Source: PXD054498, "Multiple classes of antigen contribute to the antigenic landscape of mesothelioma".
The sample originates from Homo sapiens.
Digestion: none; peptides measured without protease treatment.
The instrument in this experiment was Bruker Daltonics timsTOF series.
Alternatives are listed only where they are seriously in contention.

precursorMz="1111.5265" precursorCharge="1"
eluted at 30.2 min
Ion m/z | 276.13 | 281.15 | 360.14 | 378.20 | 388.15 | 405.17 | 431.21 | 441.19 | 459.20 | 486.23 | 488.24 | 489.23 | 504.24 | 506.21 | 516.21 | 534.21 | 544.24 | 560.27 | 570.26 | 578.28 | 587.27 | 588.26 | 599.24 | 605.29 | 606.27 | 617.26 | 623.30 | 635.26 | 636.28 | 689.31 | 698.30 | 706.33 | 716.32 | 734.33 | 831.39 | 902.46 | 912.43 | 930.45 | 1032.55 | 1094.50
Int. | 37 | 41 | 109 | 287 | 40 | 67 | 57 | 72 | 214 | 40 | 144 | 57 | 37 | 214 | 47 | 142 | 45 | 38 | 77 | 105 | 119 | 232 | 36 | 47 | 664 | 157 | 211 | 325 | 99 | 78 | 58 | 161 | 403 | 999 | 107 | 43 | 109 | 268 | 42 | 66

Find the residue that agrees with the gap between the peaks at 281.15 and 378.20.
gap=97.05; residue=proline (P); residue mass=97.05

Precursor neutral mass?
Taking the proton mass 1.00728 off the m/z and then multiplying by 1 gives 1110.519 Da.

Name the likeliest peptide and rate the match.
VTEEFQPVY
Confidence in the match: almost certain, 99%

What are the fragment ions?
{"276.13": "internal FQ", "281.15": "y(2)", "360.14": "internal TEE", "378.20": "y(3)", "405.17": "internal EFQ", "431.21": "a(4)", "441.19": "b(4)-H2O", "459.20": "b(4)", "488.24": "y(4)-H2O", "489.23": "y(4)-NH3", "534.21": "internal EEFQ", "578.28": "a(5)", "588.26": "b(5)-H2O", "606.27": "b(5)", "706.33": "a(6)", "716.32": "b(6)-H2O", "734.33": "b(6)", "831.39": "b(7)", "902.46": "a(8)", "912.43": "b(8)-H2O", "930.45": "b(8)", "1094.50": "precursor-NH3"}

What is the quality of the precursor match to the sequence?
Theoretical m/z 1111.5306; mass error -3.7 ppm.

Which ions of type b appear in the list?
b4, b5, b6, b7 and b8.

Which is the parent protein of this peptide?
Integrin beta-1 (ITGB1, P05556), residues 337 to 345.

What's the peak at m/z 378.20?
m/z 378.20 = y(3); the last 3 residues (PVY), charge 1+.